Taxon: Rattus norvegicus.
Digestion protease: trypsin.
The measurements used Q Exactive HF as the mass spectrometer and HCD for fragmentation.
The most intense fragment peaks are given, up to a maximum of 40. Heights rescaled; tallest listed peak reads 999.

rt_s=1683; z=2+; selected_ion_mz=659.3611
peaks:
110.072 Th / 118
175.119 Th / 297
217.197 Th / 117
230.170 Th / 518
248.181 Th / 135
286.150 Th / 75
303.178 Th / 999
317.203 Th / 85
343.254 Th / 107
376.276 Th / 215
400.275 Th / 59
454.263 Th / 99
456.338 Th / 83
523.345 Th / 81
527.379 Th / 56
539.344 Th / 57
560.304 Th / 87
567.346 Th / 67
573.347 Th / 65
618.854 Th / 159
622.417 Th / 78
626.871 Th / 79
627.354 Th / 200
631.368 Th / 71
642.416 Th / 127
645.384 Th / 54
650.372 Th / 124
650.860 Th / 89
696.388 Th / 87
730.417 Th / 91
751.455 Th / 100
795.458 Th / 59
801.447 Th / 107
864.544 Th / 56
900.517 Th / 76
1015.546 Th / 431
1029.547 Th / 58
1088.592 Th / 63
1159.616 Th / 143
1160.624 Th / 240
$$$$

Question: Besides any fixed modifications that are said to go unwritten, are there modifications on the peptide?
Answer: Yes; a TMT 6/10/11-plex tag on the N-terminus and carbamidomethylation on C3.

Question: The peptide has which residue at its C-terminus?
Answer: Arginine, i.e. R.

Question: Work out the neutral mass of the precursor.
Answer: 1316.708 Da, from (m/z − 1.00728) × 2.

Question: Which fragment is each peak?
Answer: y1 175.119, y2 303.178, b2 400.275, b3 560.304, b5 730.417, b6 801.447, b7 900.517, b8 1015.546, y2-NH3 286.150, cleaved tag 230.170

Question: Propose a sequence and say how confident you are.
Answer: (+229.16)-GIC(+57.02)VAAVDQR
P(correct): 99%

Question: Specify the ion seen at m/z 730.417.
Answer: mz=730.417; ion=b5; description=the first 5 residues (GICVA), charge 1+

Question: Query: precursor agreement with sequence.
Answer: The error is +0.2 ppm, given a calculated m/z of 659.3610.